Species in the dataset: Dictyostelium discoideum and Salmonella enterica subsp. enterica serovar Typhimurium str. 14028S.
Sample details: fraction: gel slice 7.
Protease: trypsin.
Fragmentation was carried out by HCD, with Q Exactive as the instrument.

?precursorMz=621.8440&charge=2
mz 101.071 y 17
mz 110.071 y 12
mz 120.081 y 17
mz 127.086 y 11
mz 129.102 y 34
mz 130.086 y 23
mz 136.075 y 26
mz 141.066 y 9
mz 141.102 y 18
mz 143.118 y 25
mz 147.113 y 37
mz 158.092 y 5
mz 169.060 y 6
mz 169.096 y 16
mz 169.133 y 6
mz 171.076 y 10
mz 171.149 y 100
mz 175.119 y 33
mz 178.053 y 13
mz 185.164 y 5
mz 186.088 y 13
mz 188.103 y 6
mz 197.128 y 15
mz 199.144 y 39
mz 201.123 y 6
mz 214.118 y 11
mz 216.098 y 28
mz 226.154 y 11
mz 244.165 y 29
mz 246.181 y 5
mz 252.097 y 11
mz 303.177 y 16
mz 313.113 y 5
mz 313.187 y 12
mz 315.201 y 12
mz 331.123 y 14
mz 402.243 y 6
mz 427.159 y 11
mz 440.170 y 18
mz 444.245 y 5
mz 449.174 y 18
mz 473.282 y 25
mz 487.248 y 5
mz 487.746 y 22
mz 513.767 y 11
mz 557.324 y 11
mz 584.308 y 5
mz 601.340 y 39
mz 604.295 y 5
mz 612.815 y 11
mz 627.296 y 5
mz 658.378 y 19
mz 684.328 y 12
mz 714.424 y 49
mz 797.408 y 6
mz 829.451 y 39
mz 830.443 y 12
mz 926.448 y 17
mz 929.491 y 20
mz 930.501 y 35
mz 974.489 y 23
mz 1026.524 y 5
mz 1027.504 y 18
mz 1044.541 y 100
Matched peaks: 175.12 y1+ +R, 303.18 y2+ +Q, 402.24 y3+ +V, 473.28 y4+ +A, 601.34 y5+ +Q, 714.42 y6+ +I, 829.45 y7+ +D, 930.50 y8+ +T, 1044.54 y9+ +N, 199.14 b2+ +VV, 313.19 b3+ +N, 158.09 y1-NH3+, 584.31 y5-NH3+, 1026.52 y9-H2O+, 513.77 y9-H2O++, 171.15 a2+, 188.10 internal-NT-CO, 214.12 internal-VN, 216.10 internal-NT, 313.11 internal-NTD-H2O, 331.12 internal-NTD, 101.07 imm. Q
Peptide call: VVNTDIQAVQR
Conf.: 99%
Chemical formula: C52H91N17O18; Calculated mass: 1241.6728 Da; Error: +0.5 ppm; Matched intensity: 50%; Bonds covered: 9 of 10; Source protein: AP-1 complex subunit gamma (ap1g1, Q8I8U2); Position in protein: 333-343